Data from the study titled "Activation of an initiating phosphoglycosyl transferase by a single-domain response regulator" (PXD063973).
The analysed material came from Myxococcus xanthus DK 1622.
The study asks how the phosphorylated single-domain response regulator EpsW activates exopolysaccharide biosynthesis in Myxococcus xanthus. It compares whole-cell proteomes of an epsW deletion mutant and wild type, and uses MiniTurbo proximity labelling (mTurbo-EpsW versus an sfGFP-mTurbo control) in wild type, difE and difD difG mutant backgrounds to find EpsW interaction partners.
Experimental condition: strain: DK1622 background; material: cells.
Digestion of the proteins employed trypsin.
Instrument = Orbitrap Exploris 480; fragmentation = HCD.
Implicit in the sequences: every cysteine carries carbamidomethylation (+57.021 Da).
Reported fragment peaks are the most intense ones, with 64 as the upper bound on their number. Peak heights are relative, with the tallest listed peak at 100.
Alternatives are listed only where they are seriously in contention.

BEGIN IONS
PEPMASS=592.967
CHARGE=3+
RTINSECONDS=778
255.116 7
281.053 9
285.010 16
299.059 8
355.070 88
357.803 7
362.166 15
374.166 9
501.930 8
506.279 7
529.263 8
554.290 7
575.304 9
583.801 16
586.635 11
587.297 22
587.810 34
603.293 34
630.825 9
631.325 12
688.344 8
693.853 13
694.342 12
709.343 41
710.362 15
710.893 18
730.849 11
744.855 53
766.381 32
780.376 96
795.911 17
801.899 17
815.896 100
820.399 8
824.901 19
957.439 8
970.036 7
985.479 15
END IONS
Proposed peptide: YARPDATREEVEAAAK (very likely)
Modifications: none
Elemental formula: C75H121N23O27
Calculated monoisotopic mass: 1775.8802 Da
Backbone bonds with an ion: 6 of 15
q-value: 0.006
Protein match: ABC transporter, permease/ATP-binding protein (MXAN_4716, Q1D395)
Organism: Myxococcus xanthus
Neutral mass: 1775.879 Da
Stretches of unproven order: Y1-R3, P4-D5, A6-E12
Peak identities: b15^2 at 815.896, b14^2 at 780.376, b13^2 at 744.855, b12^2 at 709.343, y11^2 at 587.810, b5 at 603.293, precursor-17^3 at 587.297, y9-17 at 985.479, y13^2 at 693.853